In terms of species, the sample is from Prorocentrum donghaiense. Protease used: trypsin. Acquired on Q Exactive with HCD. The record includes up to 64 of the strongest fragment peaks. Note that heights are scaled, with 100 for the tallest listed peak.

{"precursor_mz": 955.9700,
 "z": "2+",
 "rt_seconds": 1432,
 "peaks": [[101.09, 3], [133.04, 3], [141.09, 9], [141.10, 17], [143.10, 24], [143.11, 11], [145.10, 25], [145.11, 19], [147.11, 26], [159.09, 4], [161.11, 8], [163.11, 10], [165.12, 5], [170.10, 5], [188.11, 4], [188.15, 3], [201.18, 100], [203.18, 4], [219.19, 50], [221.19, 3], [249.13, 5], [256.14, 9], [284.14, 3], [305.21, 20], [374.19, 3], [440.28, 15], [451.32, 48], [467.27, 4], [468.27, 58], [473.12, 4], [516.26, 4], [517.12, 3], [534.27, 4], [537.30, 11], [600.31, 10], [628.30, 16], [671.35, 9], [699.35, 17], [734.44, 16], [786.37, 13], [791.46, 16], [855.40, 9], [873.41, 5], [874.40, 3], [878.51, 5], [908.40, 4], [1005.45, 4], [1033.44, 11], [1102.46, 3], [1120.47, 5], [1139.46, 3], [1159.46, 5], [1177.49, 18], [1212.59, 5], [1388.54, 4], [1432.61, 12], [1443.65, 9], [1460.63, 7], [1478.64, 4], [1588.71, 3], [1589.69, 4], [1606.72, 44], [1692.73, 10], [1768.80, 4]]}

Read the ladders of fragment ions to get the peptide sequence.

Precursor m/z = 955.9700, charge = 2+, neutral mass = 1909.925 Da.

Starting from water plus a proton (19.018), the y series reads from the C-terminus:
y1 451.32: +432.30 = K(+304.21)
y3 734.44: +283.12 = a gap that may be P + W (this step gives no order)
y4 791.46: +57.02 = G
y5 878.51: +87.05 = S
y(n) 1212.59: +334.08 = a gap, not read here
y(n) 1443.65: +231.06 = a gap that may be A + C(+57.02) (this step gives no order)
MH+ exceeds the last y ion by 467.28, corresponding to Y with the terminal +304.21

b series, read from the N-terminus, starting from a proton (1.007):
b1 468.27: +467.26 = Y with the terminal +304.21
b2 628.30: +160.03 = C(+57.02)
b3 699.35: +71.05 = A
b4 786.37: +87.02 = S
b5 873.41: +87.04 = S
b6 1033.44: +160.03 = C(+57.02)
b7 1120.47: +87.03 = S
b8 1177.49: +57.02 = G
b10 1460.63: +283.14 = a gap that may be P + W (this step gives no order)
MH+ less water exceeds the last b ion by 432.29, corresponding to K(+304.21)

That gives (itraq8)-YC(cam)ASSC(cam)SG[283.14]K(itraq8); these steps do not settle the rest.

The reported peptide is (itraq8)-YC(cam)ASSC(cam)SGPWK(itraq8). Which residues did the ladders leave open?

283.14 Da is PW, whose residues add up to 283.132.
Total: 1909.928 Da calculated, 1909.925 Da from the precursor.

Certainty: high, 99%
Fragment annotation:
| m/z | ion |
|---|---|
| 133.04 | Imm-C(cam) |
| 159.09 | Imm-W |
| 305.21 | cleaved tag |
| 440.28 | a1 |
| 451.32 | y1 |
| 468.27 | b1 |
| 600.31 | a2 |
| 628.30 | b2 |
| 671.35 | a3 |
| 699.35 | b3 |
| 734.44 | y3 |
| 786.37 | b4 |
| 791.46 | y4 |
| 855.40 | b5-H2O |
| 873.41 | b5 |
| 878.51 | y5 |
| 1005.45 | a6 |
| 1033.44 | b6 |
| 1102.46 | b7-H2O |
| 1120.47 | b7 |
| 1159.46 | b8-H2O |
| 1177.49 | b8 |
| 1212.59 | y8 |
| 1443.65 | y10 |
| 1460.63 | b10 |